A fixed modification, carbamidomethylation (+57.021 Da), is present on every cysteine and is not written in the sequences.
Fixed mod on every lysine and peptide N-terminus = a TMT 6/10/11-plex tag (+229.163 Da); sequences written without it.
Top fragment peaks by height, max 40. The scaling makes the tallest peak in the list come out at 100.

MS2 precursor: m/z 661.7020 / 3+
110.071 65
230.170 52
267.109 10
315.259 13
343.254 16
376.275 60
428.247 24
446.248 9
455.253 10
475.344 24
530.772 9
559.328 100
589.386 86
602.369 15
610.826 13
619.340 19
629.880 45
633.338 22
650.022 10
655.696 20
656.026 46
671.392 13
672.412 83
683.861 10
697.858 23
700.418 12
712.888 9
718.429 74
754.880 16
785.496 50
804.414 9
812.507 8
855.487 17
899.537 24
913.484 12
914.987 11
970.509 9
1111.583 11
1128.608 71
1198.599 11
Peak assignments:
110.07 → Imm-H
230.17 → cleaved tag
267.11 → int. HE
315.26 → a1
343.25 → b1
376.28 → y1
428.25 → y5²⁺
475.34 → y2
559.33 → b3
589.39 → y3
633.34 → b9²⁺
655.70 → prec-H2O³⁺
656.03 → prec-NH3³⁺
672.41 → b4
697.86 → b10²⁺
700.42 → y4-H2O
712.89 → y10²⁺
718.43 → y4
754.88 → b11²⁺
785.50 → b5
804.41 → b12²⁺
855.49 → y5
899.54 → b6
970.51 → y6
1111.58 → b8-NH3
1128.61 → b8
1198.60 → y8
ID: LTDIINNDHENVK
Confidence: 0.99
Mods: only the fixed ones; Molecular formula: C80[13C]8H145N21[15N]2O28; Calculated mass: 1982.0838 Da; Precursor error: +0.2 ppm; Matched intensity: 84%; Bonds covered: 11 of 12; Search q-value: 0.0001; From protein: Glycerol-3-phosphate dehydrogenase [NAD(+)] (GPD1L, A0ABI7WYZ4); Order not fixed by the main ion series: T2-D3

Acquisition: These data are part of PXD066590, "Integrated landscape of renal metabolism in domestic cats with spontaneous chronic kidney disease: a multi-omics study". Taxon: Felis catus. Experimental condition: material: kidney medulla. Protease: trypsin. Measured on Orbitrap Fusion Lumos.